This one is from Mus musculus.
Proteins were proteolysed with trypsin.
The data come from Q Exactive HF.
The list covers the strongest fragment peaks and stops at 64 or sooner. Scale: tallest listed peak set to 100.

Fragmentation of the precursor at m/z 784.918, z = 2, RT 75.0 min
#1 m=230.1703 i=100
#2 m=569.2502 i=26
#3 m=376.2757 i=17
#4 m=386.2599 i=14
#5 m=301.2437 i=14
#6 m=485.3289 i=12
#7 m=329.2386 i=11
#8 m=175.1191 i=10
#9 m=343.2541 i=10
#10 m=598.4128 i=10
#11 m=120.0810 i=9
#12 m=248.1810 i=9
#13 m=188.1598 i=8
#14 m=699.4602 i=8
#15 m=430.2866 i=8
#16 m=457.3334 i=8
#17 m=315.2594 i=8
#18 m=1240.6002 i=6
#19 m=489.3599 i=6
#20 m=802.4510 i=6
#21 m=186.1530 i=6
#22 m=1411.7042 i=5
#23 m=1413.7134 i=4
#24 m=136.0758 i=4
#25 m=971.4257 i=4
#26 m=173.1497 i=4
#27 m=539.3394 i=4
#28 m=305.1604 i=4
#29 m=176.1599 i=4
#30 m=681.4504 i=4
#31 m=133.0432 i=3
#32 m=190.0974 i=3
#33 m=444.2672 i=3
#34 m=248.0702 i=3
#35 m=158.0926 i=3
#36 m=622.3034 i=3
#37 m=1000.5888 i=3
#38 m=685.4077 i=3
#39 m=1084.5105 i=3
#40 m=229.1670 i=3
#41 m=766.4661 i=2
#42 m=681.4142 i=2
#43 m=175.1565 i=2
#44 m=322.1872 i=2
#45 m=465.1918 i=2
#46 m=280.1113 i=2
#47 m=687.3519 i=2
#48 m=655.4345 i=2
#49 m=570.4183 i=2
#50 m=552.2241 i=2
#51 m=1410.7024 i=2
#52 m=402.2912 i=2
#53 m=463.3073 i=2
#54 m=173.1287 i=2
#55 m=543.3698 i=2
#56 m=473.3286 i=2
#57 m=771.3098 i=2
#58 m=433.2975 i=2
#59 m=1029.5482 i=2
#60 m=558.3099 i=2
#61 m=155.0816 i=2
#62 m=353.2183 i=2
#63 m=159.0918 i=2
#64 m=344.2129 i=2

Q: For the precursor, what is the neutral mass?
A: First m/z − 1.00728, then × 2: 1567.821 Da.

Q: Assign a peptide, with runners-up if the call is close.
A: {"[TMT6plex]-VGVLTVSDSC[Carbamidomethyl]FR": "99%"}

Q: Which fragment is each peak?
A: y1 at 175.1191, y2 at 322.1872, y4 at 569.2502, y6 at 771.3098, y8 at 971.4257, y9 at 1084.5105, y11 at 1240.6002, b1 at 329.2386, b2 at 386.2599, b3 at 485.3289, b4 at 598.4128, b5 at 699.4602, b8 at 1000.5888, y1-NH3 at 158.0926, y2-NH3 at 305.1604, y3-NH3 at 465.1918, y4-NH3 at 552.2241, b5-H2O at 681.4504, a1 at 301.2437, a3 at 457.3334, a4 at 570.4183, immonium F at 120.0810, immonium C(cam) at 133.0432, cleaved tag at 230.1703

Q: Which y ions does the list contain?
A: y1, y2, y4, y6, y8, y9 and y11.

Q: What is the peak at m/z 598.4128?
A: It is b4 at m/z 598.4128: the first 4 residues (VGVL), charge 1+.

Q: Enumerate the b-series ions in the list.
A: b1, b2, b3, b4, b5 and b8.

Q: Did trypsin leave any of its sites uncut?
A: Zero.